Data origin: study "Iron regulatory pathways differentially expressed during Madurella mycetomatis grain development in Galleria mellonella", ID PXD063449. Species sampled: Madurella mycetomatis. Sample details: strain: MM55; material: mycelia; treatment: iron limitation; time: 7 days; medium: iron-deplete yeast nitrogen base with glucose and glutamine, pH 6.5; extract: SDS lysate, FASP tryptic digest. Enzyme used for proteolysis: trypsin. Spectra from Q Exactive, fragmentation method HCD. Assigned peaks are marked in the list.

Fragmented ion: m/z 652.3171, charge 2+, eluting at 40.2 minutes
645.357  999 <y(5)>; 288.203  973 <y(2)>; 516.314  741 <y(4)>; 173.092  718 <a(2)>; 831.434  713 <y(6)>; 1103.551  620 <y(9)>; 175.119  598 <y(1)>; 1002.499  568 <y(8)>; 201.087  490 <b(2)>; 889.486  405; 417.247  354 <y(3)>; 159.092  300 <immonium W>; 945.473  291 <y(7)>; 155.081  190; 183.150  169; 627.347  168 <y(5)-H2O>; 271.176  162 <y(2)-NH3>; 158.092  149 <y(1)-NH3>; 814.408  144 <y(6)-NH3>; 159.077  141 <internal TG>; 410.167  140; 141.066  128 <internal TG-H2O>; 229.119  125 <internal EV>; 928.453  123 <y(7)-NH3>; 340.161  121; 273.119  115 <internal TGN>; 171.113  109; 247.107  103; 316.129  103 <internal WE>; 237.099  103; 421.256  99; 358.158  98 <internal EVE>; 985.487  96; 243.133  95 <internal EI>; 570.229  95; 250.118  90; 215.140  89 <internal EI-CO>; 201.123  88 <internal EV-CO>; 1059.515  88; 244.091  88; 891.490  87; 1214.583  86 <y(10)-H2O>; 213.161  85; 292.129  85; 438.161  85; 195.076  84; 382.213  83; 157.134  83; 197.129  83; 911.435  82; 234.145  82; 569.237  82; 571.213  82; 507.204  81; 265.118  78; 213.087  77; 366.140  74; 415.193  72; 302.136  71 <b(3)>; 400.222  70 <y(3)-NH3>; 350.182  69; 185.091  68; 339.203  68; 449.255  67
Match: AETGNWEVEIR
Estimated probability: 0.99
Calculated mass: 1302.6204 Da | Precursor error: -0.6 ppm | Bond coverage: 9 of 10 | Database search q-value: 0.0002 | From protein: Large ribosomal subunit protein uL6 alpha-beta domain-containing protein (MMYC01_203019, A0A175W821) | Protein positions: 158-168 | Stretches of unproven order: A1-E2